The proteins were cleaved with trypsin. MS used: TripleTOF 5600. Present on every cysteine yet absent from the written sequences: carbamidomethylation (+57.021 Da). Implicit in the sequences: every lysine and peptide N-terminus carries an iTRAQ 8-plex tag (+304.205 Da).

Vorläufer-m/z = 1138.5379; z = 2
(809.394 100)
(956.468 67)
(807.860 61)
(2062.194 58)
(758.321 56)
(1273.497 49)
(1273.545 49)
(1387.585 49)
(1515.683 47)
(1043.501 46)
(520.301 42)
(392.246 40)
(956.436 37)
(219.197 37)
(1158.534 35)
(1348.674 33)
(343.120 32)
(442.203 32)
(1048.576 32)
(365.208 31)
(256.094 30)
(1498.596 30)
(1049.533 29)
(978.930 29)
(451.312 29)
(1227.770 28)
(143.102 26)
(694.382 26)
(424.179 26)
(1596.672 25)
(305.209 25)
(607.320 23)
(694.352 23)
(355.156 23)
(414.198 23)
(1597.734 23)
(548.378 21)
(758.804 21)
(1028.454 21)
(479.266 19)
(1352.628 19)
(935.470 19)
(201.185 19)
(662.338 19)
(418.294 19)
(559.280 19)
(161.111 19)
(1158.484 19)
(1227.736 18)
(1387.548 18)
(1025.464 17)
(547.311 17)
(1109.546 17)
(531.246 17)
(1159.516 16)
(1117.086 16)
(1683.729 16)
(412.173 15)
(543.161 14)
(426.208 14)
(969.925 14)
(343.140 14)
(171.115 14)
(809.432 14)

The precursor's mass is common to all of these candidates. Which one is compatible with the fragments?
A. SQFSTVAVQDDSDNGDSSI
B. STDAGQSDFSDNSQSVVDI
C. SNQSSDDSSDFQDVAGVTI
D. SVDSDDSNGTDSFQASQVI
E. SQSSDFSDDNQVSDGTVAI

E, sequence SQSSDFSDDNQVSDGTVAI.

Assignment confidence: very high, 99%
Peak annotations:
809.394  b5
956.468  b6
1273.545  b9
1387.585  b10
1043.501  b7
520.301  b2
392.246  b1
1158.534  b8
1498.596  b11-NH3
662.338  y7
1025.464  b7-H2O
1683.729  b13-H2O